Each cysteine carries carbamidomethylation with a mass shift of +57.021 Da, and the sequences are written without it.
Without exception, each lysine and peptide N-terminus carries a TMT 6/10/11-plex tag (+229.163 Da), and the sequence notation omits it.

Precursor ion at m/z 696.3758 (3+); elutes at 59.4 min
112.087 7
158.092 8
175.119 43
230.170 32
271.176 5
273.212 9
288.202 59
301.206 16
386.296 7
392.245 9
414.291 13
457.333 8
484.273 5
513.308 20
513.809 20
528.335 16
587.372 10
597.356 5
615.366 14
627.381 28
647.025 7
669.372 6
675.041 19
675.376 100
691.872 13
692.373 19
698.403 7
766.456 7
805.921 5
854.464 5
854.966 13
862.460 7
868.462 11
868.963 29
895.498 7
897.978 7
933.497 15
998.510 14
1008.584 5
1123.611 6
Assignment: ALNSM(ox)GQDLERPLELR - near certain
Elemental formula: C85[13C]4H152N25[15N]O29S; Monoisotopic mass: 2086.1044 Da; Matched intensity: 61%; Bond coverage: 9 of 15; Species: Homo sapiens; Order taken from the database: M5-D8, L9-E10, P12-E14
Fragment annotation:
112.087 7 Imm-R-NH3
158.092 8 y(1)-NH3
175.119 43 y(1)
230.170 32 tag ion
271.176 5 y(2)-NH3
273.212 9 a(1)
288.202 59 y(2)
301.206 16 b(1)
386.296 7 a(2)
392.245 9 y(6)++
414.291 13 b(2)
457.333 8 ?
484.273 5 ?
513.308 20 y(8)++
513.809 20 y(8)++ iso1
528.335 16 b(3)
587.372 10 a(4)
597.356 5 b(4)-H2O
615.366 14 b(4)
627.381 28 y(5)
647.025 7 ?
669.372 6 ?
675.041 19 parent-CH4SO+++
675.376 100 ?
691.872 13 ?
692.373 19 ?
698.403 7 b(5)-CH4SO
766.456 7 y(6)-NH3
805.921 5 ?
854.464 5 ?
854.966 13 ?
862.460 7 ?
868.462 11 ?
868.963 29 ?
895.498 7 y(7)-NH3
897.978 7 ?
933.497 15 ?
998.510 14 b(8)-CH4SO
1008.584 5 y(8)-NH3
1123.611 6 y(9)-NH3

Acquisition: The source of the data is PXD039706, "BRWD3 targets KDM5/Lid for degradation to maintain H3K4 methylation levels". Species of origin: Drosophila melanogaster. Conditions of this sample: material: embryos; time: 18-24 h after egg laying; extract: anti-HA immunoprecipitation; mixed conditions: BRWD3-HA IP and Oregon-R control IP, 3 replicates each. Digested with trypsin. Mass spectrometer: Orbitrap Fusion. Fragmentation method: HCD.